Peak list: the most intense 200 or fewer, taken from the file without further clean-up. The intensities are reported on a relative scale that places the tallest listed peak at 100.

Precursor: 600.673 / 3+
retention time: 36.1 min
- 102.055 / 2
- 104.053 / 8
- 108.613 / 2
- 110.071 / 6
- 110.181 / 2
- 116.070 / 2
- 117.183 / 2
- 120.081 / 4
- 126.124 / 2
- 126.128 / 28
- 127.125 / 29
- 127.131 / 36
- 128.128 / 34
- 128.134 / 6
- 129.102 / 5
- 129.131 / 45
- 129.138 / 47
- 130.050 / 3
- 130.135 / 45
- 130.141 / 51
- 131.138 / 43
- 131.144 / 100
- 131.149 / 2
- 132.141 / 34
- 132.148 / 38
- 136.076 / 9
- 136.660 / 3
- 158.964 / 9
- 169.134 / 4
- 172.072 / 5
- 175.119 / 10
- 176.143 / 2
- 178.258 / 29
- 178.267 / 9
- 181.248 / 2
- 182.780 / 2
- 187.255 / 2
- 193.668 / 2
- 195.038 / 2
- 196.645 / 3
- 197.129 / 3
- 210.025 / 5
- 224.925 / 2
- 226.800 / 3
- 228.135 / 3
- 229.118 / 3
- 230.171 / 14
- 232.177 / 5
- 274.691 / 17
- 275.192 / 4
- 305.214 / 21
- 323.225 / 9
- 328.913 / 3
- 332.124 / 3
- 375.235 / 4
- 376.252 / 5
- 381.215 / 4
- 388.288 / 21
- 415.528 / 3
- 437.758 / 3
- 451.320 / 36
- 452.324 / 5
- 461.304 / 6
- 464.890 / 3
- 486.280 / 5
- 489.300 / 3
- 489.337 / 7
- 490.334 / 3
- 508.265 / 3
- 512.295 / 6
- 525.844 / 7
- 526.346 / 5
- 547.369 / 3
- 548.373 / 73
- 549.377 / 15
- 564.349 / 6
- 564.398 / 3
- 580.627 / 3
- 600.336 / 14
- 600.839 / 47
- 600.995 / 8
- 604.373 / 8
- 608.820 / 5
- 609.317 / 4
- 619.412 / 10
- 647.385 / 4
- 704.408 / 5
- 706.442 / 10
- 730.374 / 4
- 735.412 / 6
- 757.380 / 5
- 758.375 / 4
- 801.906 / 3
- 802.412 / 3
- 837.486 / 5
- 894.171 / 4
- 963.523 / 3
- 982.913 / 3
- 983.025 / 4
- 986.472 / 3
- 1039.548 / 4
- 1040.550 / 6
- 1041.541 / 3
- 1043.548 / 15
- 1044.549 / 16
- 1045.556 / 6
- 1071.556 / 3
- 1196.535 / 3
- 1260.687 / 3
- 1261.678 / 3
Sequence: MK(tmtpro)GNLDMSAPK(tmtpro) [99%]
Modified residues: a TMTpro tag on K2 and a TMTpro tag on K11
Matched intensity: 63%
Cleavages seen: 7 of 10
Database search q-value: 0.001
From protein: AHNAK nucleoprotein (Ahnak, E9Q616)
Residues: 1080-1090
Order not fixed by the main ion series: M1-K2, G3-N4, L5-D6
Identified fragments: immonium M (104.053), tag reporter (126.124), tag reporter (126.128), tag reporter (127.125), tag reporter (127.131), tag reporter (128.128), tag reporter (128.134), tag reporter (129.131), tag reporter (129.138), tag reporter (130.135), tag reporter (130.141), tag reporter (131.138), tag reporter (131.144), tag reporter (131.149), tag reporter (132.141), tag reporter (132.148), y2 2+ (274.691), y2 2+ iso1 (275.192), cleaved tag (305.214), y1 (451.320), y1 iso1 (452.324), y2 (548.373), y2 iso1 (549.377), b2 (564.349), internal K(tmtpro)GN (604.373), y3 (619.412), y4 (706.442), b4 (735.412), y5 (837.486), b6 (963.523)

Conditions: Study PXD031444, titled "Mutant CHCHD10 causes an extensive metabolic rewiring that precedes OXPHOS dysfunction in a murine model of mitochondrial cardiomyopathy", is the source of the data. The sample originates from Mus musculus. Experimental condition: material: heart. Proteins were proteolysed with trypsin. How were the spectra acquired? On Orbitrap Fusion Lumos, using HCD.